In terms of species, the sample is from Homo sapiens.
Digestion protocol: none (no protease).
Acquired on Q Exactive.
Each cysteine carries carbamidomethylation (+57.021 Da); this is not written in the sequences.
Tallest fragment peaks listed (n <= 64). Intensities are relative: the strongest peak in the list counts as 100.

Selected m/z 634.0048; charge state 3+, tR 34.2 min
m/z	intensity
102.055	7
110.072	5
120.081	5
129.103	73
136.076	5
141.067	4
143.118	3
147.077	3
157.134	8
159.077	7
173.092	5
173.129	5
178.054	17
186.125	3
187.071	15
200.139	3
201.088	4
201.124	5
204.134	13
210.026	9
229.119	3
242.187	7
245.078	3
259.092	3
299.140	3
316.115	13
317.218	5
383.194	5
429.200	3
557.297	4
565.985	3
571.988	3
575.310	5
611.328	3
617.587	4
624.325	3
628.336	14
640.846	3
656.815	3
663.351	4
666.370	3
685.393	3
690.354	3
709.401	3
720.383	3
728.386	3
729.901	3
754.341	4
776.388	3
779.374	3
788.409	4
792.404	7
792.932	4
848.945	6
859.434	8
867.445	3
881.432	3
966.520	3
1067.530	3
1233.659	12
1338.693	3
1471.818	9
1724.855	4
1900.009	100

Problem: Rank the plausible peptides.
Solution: ADELKAKIDQNVEELKG
Match confidence: near certain, 99%
Lower-ranked matches: none close

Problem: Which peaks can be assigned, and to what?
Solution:
102.06	imm. E
159.08	a2
186.13	y2-H2O
187.07	b2
204.13	y2
316.12	b3
317.22	y3
429.20	b4
557.30	b5
571.99	y15³⁺
575.31	y5
628.34	b6
663.35	b12²⁺
788.41	y7
792.40	b14²⁺
848.95	b15²⁺
966.52	b9-H2O
1471.82	y13
1900.01	precursor